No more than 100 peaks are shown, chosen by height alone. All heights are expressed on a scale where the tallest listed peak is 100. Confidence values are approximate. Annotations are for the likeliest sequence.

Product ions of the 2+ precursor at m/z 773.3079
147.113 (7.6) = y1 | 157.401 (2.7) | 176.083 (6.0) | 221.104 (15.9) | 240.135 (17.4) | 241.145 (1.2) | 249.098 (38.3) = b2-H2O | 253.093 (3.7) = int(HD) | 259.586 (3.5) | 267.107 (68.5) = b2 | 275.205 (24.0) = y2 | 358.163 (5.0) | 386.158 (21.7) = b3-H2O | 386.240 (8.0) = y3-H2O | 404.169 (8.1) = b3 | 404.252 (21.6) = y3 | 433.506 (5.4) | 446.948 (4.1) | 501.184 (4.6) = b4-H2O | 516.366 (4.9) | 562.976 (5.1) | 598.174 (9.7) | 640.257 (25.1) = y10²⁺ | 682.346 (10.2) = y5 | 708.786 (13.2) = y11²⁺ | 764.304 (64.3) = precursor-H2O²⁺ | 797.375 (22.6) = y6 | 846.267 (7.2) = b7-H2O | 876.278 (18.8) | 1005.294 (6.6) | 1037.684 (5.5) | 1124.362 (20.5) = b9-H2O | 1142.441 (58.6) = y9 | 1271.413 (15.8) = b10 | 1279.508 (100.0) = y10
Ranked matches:
1. EHHDDDDYDEKK (confidence 99%)
Calculated monoisotopic mass: 1544.6015 Da | Bonds covered: 8 of 11 | Measured neutral mass: 1544.601 Da | Residues whose order the peaks leave open: Y8-D9

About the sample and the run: Biological source: Arabidopsis thaliana. Peptides were generated by digestion with trypsin.